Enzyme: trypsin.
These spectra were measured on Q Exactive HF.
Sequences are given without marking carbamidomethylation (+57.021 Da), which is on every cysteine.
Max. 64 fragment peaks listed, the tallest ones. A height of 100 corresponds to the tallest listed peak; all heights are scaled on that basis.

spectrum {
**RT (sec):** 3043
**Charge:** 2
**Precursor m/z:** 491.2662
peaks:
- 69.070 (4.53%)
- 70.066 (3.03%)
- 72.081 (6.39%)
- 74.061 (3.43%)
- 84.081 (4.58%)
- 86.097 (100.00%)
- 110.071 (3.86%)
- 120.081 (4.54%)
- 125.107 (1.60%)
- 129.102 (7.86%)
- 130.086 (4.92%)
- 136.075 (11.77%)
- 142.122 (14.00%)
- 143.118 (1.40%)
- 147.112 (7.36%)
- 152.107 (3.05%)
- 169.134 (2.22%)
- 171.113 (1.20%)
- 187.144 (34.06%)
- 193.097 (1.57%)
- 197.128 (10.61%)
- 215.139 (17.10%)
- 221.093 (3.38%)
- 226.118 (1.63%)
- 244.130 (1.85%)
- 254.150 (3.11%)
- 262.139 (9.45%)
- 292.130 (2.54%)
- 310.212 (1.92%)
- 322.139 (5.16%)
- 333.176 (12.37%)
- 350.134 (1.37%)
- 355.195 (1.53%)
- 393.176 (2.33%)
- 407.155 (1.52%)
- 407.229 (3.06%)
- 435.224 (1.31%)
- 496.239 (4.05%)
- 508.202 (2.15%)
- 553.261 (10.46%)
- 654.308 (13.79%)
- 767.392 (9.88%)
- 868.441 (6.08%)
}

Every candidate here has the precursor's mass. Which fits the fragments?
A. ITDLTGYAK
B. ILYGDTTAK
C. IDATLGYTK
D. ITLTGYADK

ITLTGYADK, option D. The b and y ions that match come to 4 for A, 2 for B, 2 for C and 9 for D.

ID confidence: 99%
What each peak is:
  147.112 y(1)
  262.139 y(2)
  333.176 y(3)
  496.239 y(4)
  553.261 y(5)
  654.308 y(6)
  767.392 y(7)
  868.441 y(8)
  215.139 b(2)
  129.102 y(1)-H2O
  130.086 y(1)-NH3
  244.130 y(2)-H2O
  197.128 b(2)-H2O
  310.212 b(3)-H2O
  187.144 a(2)
  193.097 GY-CO internal
  221.093 GY internal
  292.130 GYA internal
  322.139 TGY internal
  350.134 YAD internal
  393.176 TGYA internal
  407.155 GYAD internal
  435.224 LTGY internal
  74.061 imm. T
  84.081 imm. K-NH3
  86.097 imm. L/I
  136.075 imm. Y